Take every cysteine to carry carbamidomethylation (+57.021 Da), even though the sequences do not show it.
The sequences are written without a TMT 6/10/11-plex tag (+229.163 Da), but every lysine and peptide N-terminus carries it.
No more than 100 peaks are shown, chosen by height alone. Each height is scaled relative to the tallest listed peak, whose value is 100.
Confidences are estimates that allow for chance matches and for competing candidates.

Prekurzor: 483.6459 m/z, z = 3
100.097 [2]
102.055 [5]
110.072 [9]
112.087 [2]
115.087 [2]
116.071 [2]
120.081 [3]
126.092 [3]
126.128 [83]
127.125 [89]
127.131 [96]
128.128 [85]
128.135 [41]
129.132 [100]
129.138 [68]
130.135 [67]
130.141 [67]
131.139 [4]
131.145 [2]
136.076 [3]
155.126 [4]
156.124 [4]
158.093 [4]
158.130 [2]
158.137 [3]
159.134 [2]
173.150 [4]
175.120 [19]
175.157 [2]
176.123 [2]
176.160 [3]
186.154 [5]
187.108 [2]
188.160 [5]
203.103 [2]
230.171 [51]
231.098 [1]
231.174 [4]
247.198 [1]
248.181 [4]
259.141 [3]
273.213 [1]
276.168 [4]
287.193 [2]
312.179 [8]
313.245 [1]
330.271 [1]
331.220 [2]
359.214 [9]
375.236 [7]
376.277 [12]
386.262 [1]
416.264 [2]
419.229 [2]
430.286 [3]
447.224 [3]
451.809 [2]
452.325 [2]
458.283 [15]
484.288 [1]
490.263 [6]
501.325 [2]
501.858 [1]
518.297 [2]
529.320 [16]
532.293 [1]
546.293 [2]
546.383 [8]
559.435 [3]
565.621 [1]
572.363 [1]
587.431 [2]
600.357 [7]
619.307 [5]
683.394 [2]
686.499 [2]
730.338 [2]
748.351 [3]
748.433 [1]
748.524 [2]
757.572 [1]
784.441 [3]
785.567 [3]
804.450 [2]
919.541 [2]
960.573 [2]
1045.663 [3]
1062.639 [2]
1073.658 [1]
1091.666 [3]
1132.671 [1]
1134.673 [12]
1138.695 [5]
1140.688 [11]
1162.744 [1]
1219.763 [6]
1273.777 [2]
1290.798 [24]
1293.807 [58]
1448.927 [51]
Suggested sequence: GCVKGIK 90%
Mods: only the fixed ones; Calculated mass: 1447.9153 Da; Share of listed intensity explained: 71%; Cleavages seen: 6 of 6; Neutral mass: 1447.916 Da; Stretches of unproven order: none
Annotation:
ion	m/z
reporter ion	126.128
reporter ion	127.125
reporter ion	127.131
reporter ion	128.128
reporter ion	128.135
reporter ion	129.132
reporter ion	129.138
reporter ion	130.135
reporter ion	130.141
reporter ion	131.139
reporter ion	131.145
intact tag	230.171
intact tag M+1	231.174
b1	287.193
y1	376.277
a2	419.229
b2	447.224
y4 2+	452.325
y5 2+	501.858
a3	518.297
b3	546.293
y3	546.383
b5	960.573
a6	1045.663
b6	1073.658
y6	1162.744
parent	1448.927

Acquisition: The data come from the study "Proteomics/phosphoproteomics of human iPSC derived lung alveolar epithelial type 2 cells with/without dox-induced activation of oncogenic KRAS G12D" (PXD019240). Sample origin: Homo sapiens. Experimental condition: strain: iPSC line with NKX2-1 GFP and SFTPC tdTomato reporters; material: iPSC-derived alveolar epithelial type 2 cells; genotype: doxycycline-inducible KRAS G12D in AAVS1; extract: whole proteome; tmt mix: doxycycline vs vehicle. Digested with trypsin. Note that the instrument was Q Exactive HF-X. Fragments with a clear isotope pattern were recalculated as singly charged ions.